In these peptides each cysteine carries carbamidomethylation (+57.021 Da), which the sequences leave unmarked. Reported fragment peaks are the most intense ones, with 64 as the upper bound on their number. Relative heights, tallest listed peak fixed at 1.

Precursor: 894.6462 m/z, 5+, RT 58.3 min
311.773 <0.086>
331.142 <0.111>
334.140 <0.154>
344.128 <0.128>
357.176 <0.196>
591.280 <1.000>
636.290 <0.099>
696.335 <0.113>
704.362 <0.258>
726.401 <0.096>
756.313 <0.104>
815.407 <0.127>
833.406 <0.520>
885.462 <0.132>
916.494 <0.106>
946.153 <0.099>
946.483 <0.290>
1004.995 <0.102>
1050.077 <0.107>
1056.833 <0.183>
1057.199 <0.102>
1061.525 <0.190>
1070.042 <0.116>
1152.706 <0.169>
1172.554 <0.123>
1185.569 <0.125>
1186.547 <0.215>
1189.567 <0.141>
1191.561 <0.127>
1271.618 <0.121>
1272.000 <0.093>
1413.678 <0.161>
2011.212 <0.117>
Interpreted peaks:
internal FGE 334.140
internal PMD 344.128
internal IEN 357.176
y5 591.280
y6 704.362
b14^2 726.401
y21^3 815.407
y7 833.406
y8 946.483
b19-17^2 1004.995
b20-17^2 1061.525
b20^2 1070.042
y10-17 1172.554
y10 1189.567
b23-17^2 1271.618
y12-18 1413.678
ID: EPPKKVFVGGLSPDTSEEQIKEYFGAFGEIENIELPMDTK
Confidence: 60%

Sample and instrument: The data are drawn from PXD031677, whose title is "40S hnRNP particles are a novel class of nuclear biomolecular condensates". The specimen is from Homo sapiens. The protein sample was treated with trypsin for digestion.